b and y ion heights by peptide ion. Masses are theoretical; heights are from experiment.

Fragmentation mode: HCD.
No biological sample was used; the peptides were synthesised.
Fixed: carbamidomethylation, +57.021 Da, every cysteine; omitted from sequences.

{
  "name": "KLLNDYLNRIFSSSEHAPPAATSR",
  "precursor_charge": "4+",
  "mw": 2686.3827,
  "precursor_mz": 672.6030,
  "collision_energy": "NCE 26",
  "msms": [[350.193,999,"y7^2"],[699.378,559,"y7"],[663.678,446,"b17^3"],[639.999,384,"b16^3"],[995.013,174,"b17^2"],[602.326,173,"y6"],[890.965,155,"b15^2"],[816.075,107,"y22^3"],[853.770,99,"y23^3"],[770.416,69,"y8"],[959.495,61,"b16^2"],[702.024,54,"y19^3"],[696.029,49,"b18^3"],[301.666,47,"y6^2"],[778.380,35,"y21^3"],[175.119,32,"y1"],[385.711,27,"y8^2"],[584.340,26,"b5"],[740.366,26,"y20^3"],[242.186,24,"b2"],[454.241,23,"y9^2"],[649.310,20,"y13^2"],[838.431,19,"b23^3"],[505.273,19,"y5"],[779.386,17,"y15^2"],[355.270,14,"b3"],[434.236,13,"y4"],[826.444,11,"b14^2"],[622.362,10,"b10^2"],[565.819,8,"b9^2"]]
}

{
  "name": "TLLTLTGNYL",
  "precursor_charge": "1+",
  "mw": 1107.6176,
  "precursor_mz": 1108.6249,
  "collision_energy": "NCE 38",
  "msms": [[215.139,999,"b2"],[328.223,215,"b3"],[429.271,145,"b4"],[295.165,56,"y2"],[542.355,14,"b5"],[643.403,6,"b6"],[132.102,4,"y1"]]
}

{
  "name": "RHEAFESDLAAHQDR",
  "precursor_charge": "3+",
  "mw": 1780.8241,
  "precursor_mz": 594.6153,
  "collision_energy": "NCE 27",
  "msms": [[486.712,999,"b8^2"],[626.300,563,"y5"],[972.417,558,"b8"],[697.338,531,"y6"],[555.263,432,"y4"],[804.363,367,"b14^2"],[405.714,365,"y7^2"],[578.773,310,"b10^2"],[543.254,285,"b9^2"],[278.135,208,"y4^2"],[313.654,195,"y5^2"],[349.172,174,"y6^2"],[385.683,172,"b6^2"],[506.744,142,"y9^2"],[418.204,139,"y3"],[175.119,135,"y1"],[813.369,118,"y14^2"],[1085.501,116,"b9"],[1156.538,111,"b10"],[1227.575,108,"b11"],[770.358,104,"b6"],[682.821,89,"b12^2"],[614.291,85,"b11^2"],[1012.481,73,"y9"],[641.315,72,"b5"],[810.422,62,"y7"],[423.210,61,"b3"],[463.228,61,"y8^2"],[680.318,54,"y12^2"],[294.167,49,"b2"],[247.627,46,"b4^2"]]
}

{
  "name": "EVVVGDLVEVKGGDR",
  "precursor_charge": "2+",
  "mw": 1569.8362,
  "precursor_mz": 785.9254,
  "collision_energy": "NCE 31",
  "msms": [[1144.596,999,"y11"],[229.118,822,"b2"],[328.187,642,"b3"],[1243.664,497,"y12"],[622.336,440,"y12^2"],[760.395,396,"y7"],[671.870,376,"y13^2"],[859.463,337,"y8"],[404.189,234,"y4"],[972.547,226,"y9"],[572.801,208,"y11^2"],[532.284,198,"y5"],[631.352,188,"y6"],[1087.574,176,"y10"],[1342.733,163,"y13"],[175.119,141,"y1"],[427.255,88,"b4"],[712.388,82,"b7"],[486.777,77,"y9^2"],[484.277,74,"b5"],[599.304,70,"b6"],[544.291,43,"y10^2"],[811.456,26,"b8"],[347.167,25,"y3"],[721.404,24,"y14^2"],[940.499,22,"b9"],[430.235,18,"y8^2"],[1396.732,12,"b14"],[380.701,10,"y7^2"],[290.146,8,"y2"]]
}

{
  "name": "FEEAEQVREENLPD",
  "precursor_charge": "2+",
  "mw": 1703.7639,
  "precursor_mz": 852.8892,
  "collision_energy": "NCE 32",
  "msms": [[231.098,999,"y2"],[277.118,175,"b2"],[1474.681,151,"b12"],[1361.597,148,"b11"],[406.161,73,"b3"],[872.411,66,"y7"],[971.479,51,"y8"],[1247.554,47,"b10"],[1228.580,46,"y10"],[1099.538,44,"y9"],[1299.618,44,"y11"],[344.182,42,"y3"],[1428.660,42,"y12"],[477.198,36,"b4"],[681.302,22,"b11^2"],[989.469,21,"b8"],[624.281,17,"b10^2"],[1118.511,16,"b9"],[606.241,15,"b5"],[737.844,13,"b12^2"],[734.299,12,"b6"],[833.368,11,"b7"],[559.759,8,"b9^2"],[714.834,5,"y12^2"]]
}

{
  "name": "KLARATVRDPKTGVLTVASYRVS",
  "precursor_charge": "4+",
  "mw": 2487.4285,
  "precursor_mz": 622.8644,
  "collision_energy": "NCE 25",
  "msms": [[682.352,999,"y6"],[611.315,653,"y5"],[603.035,512,"b17^3"],[536.330,469,"b15^3"],[570.012,420,"b16^3"],[781.420,339,"y7"],[882.468,315,"y8"],[618.880,306,"b11^2"],[626.714,305,"b18^3"],[803.991,240,"b15^2"],[747.449,197,"b14^2"],[506.307,178,"b9^2"],[524.283,159,"y4"],[106.050,138,"y1"],[854.515,132,"b16^2"],[498.635,114,"b14^3"],[655.725,100,"b19^3"],[904.049,61,"b17^2"],[341.680,59,"y6^2"],[391.214,55,"y7^2"],[361.219,46,"y3"]]
}

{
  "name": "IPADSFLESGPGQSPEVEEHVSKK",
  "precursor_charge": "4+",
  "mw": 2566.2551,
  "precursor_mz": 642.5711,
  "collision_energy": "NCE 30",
  "msms": [[517.599,999,"y14^3"],[775.894,945,"y14^2"],[631.309,640,"b6"],[591.312,493,"y10^2"],[634.828,447,"y11^2"],[727.368,376,"y13^2"],[744.393,362,"b7"],[847.921,332,"y16^2"],[804.405,267,"y15^2"],[873.435,247,"b8"],[536.606,195,"y15^3"],[1181.616,191,"y10"],[147.113,166,"y1"],[856.452,122,"y7"],[362.240,91,"y3"],[1268.648,83,"y11"],[912.442,82,"y17^2"],[1017.489,75,"b10"],[698.857,75,"y12^2"],[211.144,65,"b2"],[955.521,60,"y8"],[598.367,54,"y5"],[565.616,51,"y16^3"],[484.240,49,"b5"],[461.308,48,"y4"],[724.359,41,"y20^3"],[282.181,35,"b3"],[478.264,30,"y8^2"],[397.208,29,"b4"]]
}

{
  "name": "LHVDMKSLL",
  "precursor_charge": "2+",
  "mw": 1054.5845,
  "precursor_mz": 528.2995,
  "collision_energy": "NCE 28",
  "msms": [[471.758,999,"y8^2"],[251.150,978,"b2"],[805.449,555,"y7"],[462.752,251,"b8^2"],[350.219,234,"b3"],[706.380,212,"y6"],[406.210,134,"b7^2"],[591.353,122,"y5"],[596.286,113,"b5"],[724.381,107,"b6"],[465.246,96,"b4"],[245.186,89,"y2"],[811.413,80,"b7"],[460.313,51,"y4"],[332.218,34,"y3"],[942.508,30,"y8"],[924.497,28,"b8"],[362.694,23,"b6^2"],[353.694,5,"y6^2"]]
}

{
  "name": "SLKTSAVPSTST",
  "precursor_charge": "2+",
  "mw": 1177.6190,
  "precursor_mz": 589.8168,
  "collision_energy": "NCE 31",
  "msms": [[492.230,999,"y5"],[687.404,561,"b7"],[207.098,145,"y2"],[588.335,112,"b6"],[120.066,79,"y1"],[972.536,51,"b10"],[329.218,39,"b3"],[871.488,37,"b9"],[308.145,34,"y3"],[591.298,33,"y6"],[850.415,32,"y9"],[430.266,30,"b4"],[201.123,25,"b2"],[395.177,22,"y4"],[517.298,20,"b5"],[978.510,18,"y10"],[344.205,15,"b7^2"],[1059.568,11,"b11"],[784.456,11,"b8"],[392.732,8,"b8^2"]]
}

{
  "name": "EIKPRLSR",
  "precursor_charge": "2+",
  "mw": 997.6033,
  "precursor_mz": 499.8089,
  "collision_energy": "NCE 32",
  "msms": [[435.288,999,"y7^2"],[175.119,753,"y1"],[314.698,318,"y5^2"],[378.746,286,"y6^2"],[628.389,251,"y5"],[824.499,169,"b7"],[262.151,153,"y2"],[375.235,83,"y3"]]
}

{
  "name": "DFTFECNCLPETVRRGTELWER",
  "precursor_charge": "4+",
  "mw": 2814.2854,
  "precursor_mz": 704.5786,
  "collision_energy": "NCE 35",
  "msms": [[769.032,999,"y18^3"],[726.018,869,"y17^3"],[818.055,801,"y19^3"],[175.119,744,"y1"],[851.737,679,"y20^3"],[263.103,496,"b2"],[672.674,231,"y16^3"],[364.150,230,"b3"],[543.622,194,"y13^3"],[814.929,157,"y13^2"],[634.660,120,"y15^3"],[581.316,97,"y14^3"],[701.881,79,"y11^2"],[651.357,75,"y10^2"],[603.325,56,"y4"],[890.437,53,"y7"],[871.471,44,"y14^2"],[951.486,42,"y15^2"],[523.773,40,"y8^2"],[468.257,27,"y11^3"],[1008.508,27,"y16^2"],[833.415,21,"y6"]]
}

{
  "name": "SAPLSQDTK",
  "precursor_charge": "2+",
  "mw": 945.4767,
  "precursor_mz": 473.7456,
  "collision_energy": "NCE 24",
  "msms": [[394.711,999,"y7^2"],[788.415,195,"y7"],[691.362,137,"y6"],[578.278,121,"y5"],[248.160,105,"y2"],[159.076,65,"b2"],[147.113,28,"y1"],[346.185,19,"y6^2"],[246.127,18,"y4^2"],[430.230,16,"y8^2"],[256.129,12,"b3"],[369.213,4,"b4"],[491.246,4,"y4"]]
}

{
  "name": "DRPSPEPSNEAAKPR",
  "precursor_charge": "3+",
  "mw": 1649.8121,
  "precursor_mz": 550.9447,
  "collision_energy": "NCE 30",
  "msms": [[682.315,999,"b6"],[485.259,704,"y9^2"],[542.341,396,"y5"],[471.304,310,"y4"],[555.247,230,"b10^2"],[272.172,195,"y2"],[456.220,182,"b4"],[671.383,172,"y6"],[393.217,160,"y7^2"],[969.511,154,"y9"],[785.426,148,"y7"],[271.674,145,"y5^2"],[872.458,121,"y8"],[866.400,120,"b8"],[277.140,118,"b5^2"],[400.267,97,"y3"],[341.661,89,"b6^2"],[272.135,79,"b2"],[980.443,75,"b9"],[390.188,73,"b7^2"],[690.331,72,"b13^2"],[690.349,72,"y13^2"],[1109.486,58,"b10"],[175.119,47,"y1"],[590.765,35,"b11^2"],[490.725,31,"b9^2"]]
}

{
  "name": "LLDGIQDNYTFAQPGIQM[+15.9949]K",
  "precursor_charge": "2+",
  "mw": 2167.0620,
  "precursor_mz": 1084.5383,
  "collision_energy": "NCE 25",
  "msms": [[689.365,999,"y6"],[888.461,147,"y8"],[1136.577,147,"y10"],[399.224,127,"b4"],[1035.529,117,"y9"],[1479.711,111,"b13"],[817.424,105,"y7"],[422.207,96,"y3"],[1656.769,82,"y14"],[1528.710,79,"y13"],[512.308,78,"b5"],[1032.500,64,"b9"],[1299.640,61,"y11"],[294.148,56,"y2"],[1351.653,55,"b12"],[1413.683,52,"y12"],[755.393,50,"b7"],[640.366,50,"b6"],[592.312,34,"y5"],[1133.547,31,"b10"],[1280.616,28,"b11"],[869.436,26,"b8"],[342.202,24,"b3"],[535.291,21,"y4"],[828.888,18,"y14^2"],[1746.870,16,"b16"],[227.175,16,"b2"],[913.941,14,"y16^2"],[971.454,10,"y17^2"],[147.113,8,"y1"],[1941.901,6,"y17"],[1027.996,6,"y18^2"],[1576.764,5,"b14"],[1769.853,4,"y15"],[885.430,4,"y15^2"]]
}